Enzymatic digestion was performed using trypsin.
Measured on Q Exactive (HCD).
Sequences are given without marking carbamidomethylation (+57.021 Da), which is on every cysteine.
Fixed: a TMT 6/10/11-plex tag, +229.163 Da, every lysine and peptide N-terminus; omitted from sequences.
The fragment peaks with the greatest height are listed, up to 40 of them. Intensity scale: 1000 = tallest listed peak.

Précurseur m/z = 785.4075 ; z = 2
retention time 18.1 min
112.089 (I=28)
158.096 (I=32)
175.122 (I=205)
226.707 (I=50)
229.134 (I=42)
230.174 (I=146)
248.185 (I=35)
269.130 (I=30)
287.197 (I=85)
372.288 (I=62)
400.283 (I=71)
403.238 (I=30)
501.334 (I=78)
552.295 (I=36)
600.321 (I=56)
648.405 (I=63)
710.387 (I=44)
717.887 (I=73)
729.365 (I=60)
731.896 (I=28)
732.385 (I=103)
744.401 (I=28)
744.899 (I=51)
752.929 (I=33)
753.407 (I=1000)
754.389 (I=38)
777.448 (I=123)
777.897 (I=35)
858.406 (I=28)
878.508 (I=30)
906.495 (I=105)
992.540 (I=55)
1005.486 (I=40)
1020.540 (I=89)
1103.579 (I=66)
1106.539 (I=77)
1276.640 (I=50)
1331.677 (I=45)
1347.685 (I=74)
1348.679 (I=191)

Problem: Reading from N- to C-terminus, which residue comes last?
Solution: Residue: arginine (R).

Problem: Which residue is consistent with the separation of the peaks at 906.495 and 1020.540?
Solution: gap=114.045; residue=asparagine (N); residue mass=114.043

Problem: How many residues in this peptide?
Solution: 11 residues long.

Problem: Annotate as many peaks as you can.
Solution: 175.122 = y1 +R, 403.238 = y3 +VE, 287.197 = b1 +G, 400.283 = b2 +L, 501.334 = b3 +T, 648.405 = b4 +F, 777.448 = b5 +E, 906.495 = b6 +E, 1020.540 = b7 +N, 158.096 = y1-NH3, 600.321 = y5-CH4SO, 729.365 = y6-CH4SO, 858.406 = y7-CH4SO, 1005.486 = y8-CH4SO, 1106.539 = y9-CH4SO, 1103.579 = b8-CH4SO, 1331.677 = b10-CH4SO, 372.288 = a2, 878.508 = a6, 992.540 = a7, 753.407 = precursor-CH4SO²⁺, 112.089 = R-NH3 immonium, 230.174 = intact tag

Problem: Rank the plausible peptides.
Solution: GLTFEENM(+15.99)VER
Estimated confidence: very strong
Other candidates: n/a

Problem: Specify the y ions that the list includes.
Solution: y1 and y3.

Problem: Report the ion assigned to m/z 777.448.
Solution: Ion: b5. m/z: 777.448. Corresponds to the first 5 residues (GLTFE), charge 1+.

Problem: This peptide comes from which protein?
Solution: (thale cress) hypothetical protein (AT9943_LOCUS1391, A0A7G2DTK3), residues 249 to 259 (not unique: other genes encoding it, 2).

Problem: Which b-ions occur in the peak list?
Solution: b1, b2, b3, b4, b5, b6 and b7.